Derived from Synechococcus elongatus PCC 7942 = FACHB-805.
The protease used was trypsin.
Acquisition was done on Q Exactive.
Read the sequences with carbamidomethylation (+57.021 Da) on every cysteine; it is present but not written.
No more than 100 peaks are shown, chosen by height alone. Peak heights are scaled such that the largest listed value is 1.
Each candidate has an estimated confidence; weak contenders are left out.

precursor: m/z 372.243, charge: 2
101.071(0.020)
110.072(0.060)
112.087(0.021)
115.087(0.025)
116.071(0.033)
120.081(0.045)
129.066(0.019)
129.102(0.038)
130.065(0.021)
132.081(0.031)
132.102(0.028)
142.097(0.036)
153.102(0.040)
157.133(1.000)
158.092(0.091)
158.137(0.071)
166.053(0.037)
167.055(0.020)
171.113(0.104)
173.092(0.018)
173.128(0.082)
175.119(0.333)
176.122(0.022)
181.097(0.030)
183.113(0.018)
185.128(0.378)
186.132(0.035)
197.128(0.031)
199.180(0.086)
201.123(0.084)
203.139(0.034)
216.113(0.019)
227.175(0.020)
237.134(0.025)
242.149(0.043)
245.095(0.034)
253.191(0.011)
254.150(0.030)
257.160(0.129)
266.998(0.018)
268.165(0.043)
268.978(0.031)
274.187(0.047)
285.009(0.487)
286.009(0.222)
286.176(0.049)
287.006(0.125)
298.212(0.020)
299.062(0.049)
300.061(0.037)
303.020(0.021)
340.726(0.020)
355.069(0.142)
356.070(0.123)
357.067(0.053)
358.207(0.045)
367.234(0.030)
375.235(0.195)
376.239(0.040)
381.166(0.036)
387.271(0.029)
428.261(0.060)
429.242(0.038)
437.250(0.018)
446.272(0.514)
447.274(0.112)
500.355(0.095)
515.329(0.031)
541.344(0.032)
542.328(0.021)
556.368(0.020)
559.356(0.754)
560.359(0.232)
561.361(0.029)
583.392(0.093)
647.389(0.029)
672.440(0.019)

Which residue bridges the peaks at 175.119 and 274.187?
Delta = 99.068; match: valine (V) (residue mass 99.068).

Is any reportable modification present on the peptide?
None to report.

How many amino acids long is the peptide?
Peptide length = 7 residues.

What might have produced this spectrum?
1. ALLATVR, confident, 99%

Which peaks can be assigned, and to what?
112.087 imm. R-NH3 | 157.133 a2 | 158.092 y1-NH3 | 158.137 a2 isotope | 173.092 internal AT | 173.128 internal TV-CO | 175.119 y1 | 176.122 y1 isotope | 183.113 internal TV-H2O | 185.128 b2 | 186.132 b2 isotope | 199.180 internal LL-CO | 201.123 internal TV | 227.175 internal LL | 257.160 y2-NH3 | 268.165 internal LAT-H2O | 274.187 y2 | 286.176 internal LAT | 298.212 b3 | 358.207 y3-NH3 | 375.235 y3 | 376.239 y3 isotope | 428.261 y4-H2O | 429.242 y4-NH3 | 446.272 y4 | 447.274 y4 isotope | 541.344 y5-H2O | 542.328 y5-NH3 | 559.356 y5 | 560.359 y5 isotope | 561.361 y5 2nd isotope | 672.440 y6

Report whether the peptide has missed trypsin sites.
Count: 0.

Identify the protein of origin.
Haloalkane dehalogenase (Synpcc7942_0901, Q31PT8), residues 210 to 216; number of other genes with the same peptide: 1.